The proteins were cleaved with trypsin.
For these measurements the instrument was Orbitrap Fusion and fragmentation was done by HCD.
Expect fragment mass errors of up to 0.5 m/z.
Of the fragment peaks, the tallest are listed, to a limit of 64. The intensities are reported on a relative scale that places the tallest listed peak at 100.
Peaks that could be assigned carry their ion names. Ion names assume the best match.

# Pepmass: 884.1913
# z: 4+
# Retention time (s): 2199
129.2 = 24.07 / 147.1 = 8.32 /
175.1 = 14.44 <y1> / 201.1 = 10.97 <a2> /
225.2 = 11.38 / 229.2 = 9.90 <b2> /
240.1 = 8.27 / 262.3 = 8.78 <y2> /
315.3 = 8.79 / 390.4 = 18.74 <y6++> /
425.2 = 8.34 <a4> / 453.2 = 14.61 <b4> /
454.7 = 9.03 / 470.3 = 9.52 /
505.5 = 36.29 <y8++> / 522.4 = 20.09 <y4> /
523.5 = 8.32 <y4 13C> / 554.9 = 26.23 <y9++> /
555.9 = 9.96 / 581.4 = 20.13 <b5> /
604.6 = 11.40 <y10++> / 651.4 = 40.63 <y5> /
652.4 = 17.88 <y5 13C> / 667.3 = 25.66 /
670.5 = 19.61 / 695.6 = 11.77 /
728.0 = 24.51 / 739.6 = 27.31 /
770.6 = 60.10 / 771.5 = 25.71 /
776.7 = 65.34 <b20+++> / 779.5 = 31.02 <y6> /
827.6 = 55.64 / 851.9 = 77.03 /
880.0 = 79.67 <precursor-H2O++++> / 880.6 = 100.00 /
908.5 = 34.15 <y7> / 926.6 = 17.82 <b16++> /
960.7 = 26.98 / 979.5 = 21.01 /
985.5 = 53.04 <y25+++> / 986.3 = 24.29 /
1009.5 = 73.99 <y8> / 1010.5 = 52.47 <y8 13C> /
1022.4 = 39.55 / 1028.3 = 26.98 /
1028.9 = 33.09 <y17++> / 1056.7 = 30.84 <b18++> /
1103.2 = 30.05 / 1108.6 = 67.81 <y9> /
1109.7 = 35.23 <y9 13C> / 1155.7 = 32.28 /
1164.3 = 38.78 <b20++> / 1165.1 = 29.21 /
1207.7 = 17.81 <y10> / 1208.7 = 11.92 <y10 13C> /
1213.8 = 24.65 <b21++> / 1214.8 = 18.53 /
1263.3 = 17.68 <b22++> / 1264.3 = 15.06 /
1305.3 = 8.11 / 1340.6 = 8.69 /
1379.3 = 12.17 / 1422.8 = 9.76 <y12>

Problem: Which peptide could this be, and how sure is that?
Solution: MPSHQGAEQQQQQHHVFISQVVTEKEFLSR
Estimated confidence: near certain

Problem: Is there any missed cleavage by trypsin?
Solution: 1, located after K25.

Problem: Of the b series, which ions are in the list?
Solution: b2, b4, b5, b16, b18, b20, b21 and b22.

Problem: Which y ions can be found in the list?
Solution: y1, y2, y4, y5, y6, y7, y8, y9, y10, y12, y17 and y25.